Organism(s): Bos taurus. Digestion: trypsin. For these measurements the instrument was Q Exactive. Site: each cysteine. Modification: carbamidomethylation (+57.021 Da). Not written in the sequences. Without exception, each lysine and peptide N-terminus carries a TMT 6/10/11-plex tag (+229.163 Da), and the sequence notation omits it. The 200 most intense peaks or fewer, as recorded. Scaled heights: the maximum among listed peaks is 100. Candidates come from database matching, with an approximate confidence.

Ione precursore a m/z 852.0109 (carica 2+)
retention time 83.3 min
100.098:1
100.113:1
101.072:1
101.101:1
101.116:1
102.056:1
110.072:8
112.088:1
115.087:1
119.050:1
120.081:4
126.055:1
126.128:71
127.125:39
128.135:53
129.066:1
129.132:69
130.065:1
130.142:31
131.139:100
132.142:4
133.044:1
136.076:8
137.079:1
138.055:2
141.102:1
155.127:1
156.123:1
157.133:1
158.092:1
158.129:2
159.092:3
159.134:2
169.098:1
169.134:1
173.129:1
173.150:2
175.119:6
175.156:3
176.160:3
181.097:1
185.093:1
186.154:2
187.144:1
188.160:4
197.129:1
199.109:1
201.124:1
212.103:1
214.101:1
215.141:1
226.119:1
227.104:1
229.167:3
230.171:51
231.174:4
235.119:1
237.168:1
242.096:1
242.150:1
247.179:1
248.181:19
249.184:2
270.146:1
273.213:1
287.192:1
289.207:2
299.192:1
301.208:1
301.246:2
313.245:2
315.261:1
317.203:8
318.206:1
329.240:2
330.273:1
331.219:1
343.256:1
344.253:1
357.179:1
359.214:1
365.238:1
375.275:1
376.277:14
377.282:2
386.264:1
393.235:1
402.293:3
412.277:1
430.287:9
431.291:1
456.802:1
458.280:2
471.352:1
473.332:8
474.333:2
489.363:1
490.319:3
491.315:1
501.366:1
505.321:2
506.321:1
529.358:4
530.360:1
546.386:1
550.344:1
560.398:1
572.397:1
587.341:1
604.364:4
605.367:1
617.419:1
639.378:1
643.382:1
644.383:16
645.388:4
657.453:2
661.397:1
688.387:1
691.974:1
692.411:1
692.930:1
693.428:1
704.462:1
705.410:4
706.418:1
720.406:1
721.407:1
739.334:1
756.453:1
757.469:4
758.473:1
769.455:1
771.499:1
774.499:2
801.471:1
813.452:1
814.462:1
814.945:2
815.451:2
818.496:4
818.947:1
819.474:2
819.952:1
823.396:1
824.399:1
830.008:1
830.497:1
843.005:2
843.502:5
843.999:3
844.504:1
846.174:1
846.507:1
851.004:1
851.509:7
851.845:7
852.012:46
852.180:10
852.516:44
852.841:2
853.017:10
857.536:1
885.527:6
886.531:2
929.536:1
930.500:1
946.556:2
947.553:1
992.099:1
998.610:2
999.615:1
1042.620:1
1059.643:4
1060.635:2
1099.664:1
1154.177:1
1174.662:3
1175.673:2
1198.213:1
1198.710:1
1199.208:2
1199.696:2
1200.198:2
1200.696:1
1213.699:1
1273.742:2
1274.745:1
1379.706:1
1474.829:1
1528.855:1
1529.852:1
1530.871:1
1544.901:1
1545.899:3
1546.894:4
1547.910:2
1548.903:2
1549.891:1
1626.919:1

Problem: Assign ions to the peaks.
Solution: 376.277 [y1 +K], 490.319 [y2 +N], 604.364 [y3 +N], 705.410 [y4 +T], 818.496 [y5 +L], 946.556 [y6 +Q], 1059.643 [y7 +L], 1174.662 [y8 +D], 1273.742 [y9 +V], 317.203 [b1 +S], 430.287 [b2 +L], 529.358 [b3 +V], 644.383 [b4 +D], 757.469 [b5 +L], 885.527 [b6 +Q], 998.610 [b7 +L], 1099.664 [b8 +T], 1213.699 [b9 +N], 587.341 [y3-NH3], 688.387 [y4-NH3], 801.471 [y5-NH3], 929.536 [y6-NH3], 1042.620 [y7-NH3], 412.277 [b2-H2O], 289.207 [a1], 402.293 [a2], 501.366 [a3], 857.536 [a6], 843.005 [precursor-H2O++], 843.502 [precursor-NH3++], 852.012 [precursor++], 357.179 [internal-DLQ], 101.072 [Imm-Q], 230.171 [whole tag], 126.128 [reporter ion], 127.125 [reporter ion], 128.135 [reporter ion], 129.132 [reporter ion], 130.142 [reporter ion], 131.139 [reporter ion], 132.142 [reporter ion M+1], 231.174 [whole tag M+1], 318.206 [b1 M+1], 377.282 [y1 M+1], 431.291 [b2 M+1], 530.360 [b3 M+1], 605.367 [y3 M+1], 645.388 [b4 M+1], 706.418 [y4 M+1], 758.473 [b5 M+1], 843.999 [precursor-NH3++ M+1], 844.504 [precursor-NH3++ M+2], 852.516 [precursor++ M+1], 853.017 [precursor++ M+2], 886.531 [b6 M+1], 947.553 [y6 M+1], 999.615 [b7 M+1], 1175.673 [y8 M+1], 1274.745 [y9 M+1]

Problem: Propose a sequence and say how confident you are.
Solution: SLVDLQLTNNK [firm]

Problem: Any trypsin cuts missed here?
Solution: Count: 0.

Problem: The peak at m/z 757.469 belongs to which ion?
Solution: It is b5 at m/z 757.469: the first 5 residues (SLVDL), charge 1+.

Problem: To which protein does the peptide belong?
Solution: Lumican (LUM, Q05443), residues 142 to 152.

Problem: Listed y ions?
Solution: y1, y2, y3, y4, y5, y6, y7, y8 and y9.